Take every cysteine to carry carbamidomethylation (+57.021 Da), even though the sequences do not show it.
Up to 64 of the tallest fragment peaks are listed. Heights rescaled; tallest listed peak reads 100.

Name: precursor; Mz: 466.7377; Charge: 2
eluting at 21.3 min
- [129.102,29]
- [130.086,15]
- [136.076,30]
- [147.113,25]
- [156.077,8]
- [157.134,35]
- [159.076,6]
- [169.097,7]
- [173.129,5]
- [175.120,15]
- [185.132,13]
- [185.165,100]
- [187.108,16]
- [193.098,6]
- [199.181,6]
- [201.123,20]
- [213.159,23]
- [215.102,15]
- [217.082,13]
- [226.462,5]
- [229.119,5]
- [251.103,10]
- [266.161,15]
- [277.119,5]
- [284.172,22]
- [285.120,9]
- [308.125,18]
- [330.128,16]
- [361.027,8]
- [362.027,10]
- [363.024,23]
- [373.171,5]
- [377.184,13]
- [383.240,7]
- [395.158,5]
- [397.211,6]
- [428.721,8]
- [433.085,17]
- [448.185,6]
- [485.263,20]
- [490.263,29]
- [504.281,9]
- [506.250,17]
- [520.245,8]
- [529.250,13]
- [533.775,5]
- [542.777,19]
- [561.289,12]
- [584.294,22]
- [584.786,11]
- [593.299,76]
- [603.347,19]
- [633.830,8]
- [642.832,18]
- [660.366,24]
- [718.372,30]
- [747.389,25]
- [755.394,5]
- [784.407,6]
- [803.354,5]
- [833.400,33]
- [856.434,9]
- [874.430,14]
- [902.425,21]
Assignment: VDDLLSDR
Confidence: 99%
Modifications: none | Chemical formula: C38H65N11O16 | Theoretical neutral mass: 931.4611 Da | Precursor error: -0.2 ppm | Share of listed intensity explained: 18% | Bond coverage: 6 of 7 | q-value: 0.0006 | Observed mass: 931.461 Da | Residues the ladder does not order: S6-D7
Explained peaks: [(175.120, "y1"), (187.108, "a2"), (215.102, "b2"), (330.128, "b3"), (377.184, "y3"), (490.263, "y4"), (603.347, "y5"), (718.372, "y6"), (833.400, "y7")]

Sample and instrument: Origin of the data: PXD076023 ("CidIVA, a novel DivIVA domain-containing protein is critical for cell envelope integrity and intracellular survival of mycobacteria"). Protease used: trypsin. The instrument in this experiment was orbitrap; ions were fragmented by HCD.